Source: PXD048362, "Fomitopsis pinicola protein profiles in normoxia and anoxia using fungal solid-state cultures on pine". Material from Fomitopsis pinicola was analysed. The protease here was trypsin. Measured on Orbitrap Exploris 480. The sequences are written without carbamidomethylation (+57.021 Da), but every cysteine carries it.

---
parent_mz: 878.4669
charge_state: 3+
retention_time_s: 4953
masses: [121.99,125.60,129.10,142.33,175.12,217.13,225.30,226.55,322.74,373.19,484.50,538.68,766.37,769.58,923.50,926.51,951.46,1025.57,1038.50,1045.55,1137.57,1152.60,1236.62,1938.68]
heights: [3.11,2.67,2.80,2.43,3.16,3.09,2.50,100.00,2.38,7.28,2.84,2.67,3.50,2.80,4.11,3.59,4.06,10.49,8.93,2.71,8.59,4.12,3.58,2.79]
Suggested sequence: IIHLTFSNVPFQVVSGQQSTFQR
Match confidence: fairly confident, 90%
Precursor mass error: +1.0 ppm; Explained intensity: 27%; Bonds covered: 8 of 22; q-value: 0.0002; Residues whose order the peaks leave open: I1-N8, P10-Q12, G16-Q17, Q18-Q22
Peak labels: y1 175.12 | int(PFQ) 373.19 | y6 766.37 | b8 926.51 | y8 951.46 | b9 1025.57 | y9 1038.50 | y10 1137.57 | y11 1236.62